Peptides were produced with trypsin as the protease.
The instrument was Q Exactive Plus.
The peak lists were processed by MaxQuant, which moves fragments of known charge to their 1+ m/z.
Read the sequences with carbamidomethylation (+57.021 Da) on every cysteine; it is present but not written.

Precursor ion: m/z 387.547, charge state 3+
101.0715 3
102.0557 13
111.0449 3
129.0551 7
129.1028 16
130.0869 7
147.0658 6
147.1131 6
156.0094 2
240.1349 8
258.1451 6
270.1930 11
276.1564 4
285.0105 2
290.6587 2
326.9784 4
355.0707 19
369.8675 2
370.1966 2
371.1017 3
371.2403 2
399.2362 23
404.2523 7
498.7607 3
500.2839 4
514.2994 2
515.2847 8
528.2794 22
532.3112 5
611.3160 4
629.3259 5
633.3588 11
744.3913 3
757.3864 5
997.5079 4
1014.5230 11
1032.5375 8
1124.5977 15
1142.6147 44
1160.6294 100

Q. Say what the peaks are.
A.
* 147.1131 = y1 +K
* 276.1564 = y2 +E
* 404.2523 = y3 +K
* 532.3112 = y4 +Q
* 633.3588 = y5 +T
* 270.1930 = b2 +RI
* 399.2362 = b3 +E
* 528.2794 = b4 +E
* 629.3259 = b5 +T
* 757.3864 = b6 +Q
* 1014.5230 = b8 +KE
* 129.1028 = y1-H2O
* 130.0869 = y1-NH3
* 258.1451 = y2-H2O
* 514.2994 = y4-H2O
* 515.2847 = y4-NH3
* 744.3913 = y6-H2O
* 611.3160 = b5-H2O
* 498.7607 = b8-H2O^2+
* 371.2403 = a3
* 500.2839 = a4
* 1160.6294 = precursor
* 101.0715 = Imm-Q
* 102.0557 = Imm-E

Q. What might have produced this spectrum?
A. {"RIEETQKEK": 0.99}

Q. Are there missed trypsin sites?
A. Yes, 2; the enzyme did not cut after R1 and K7.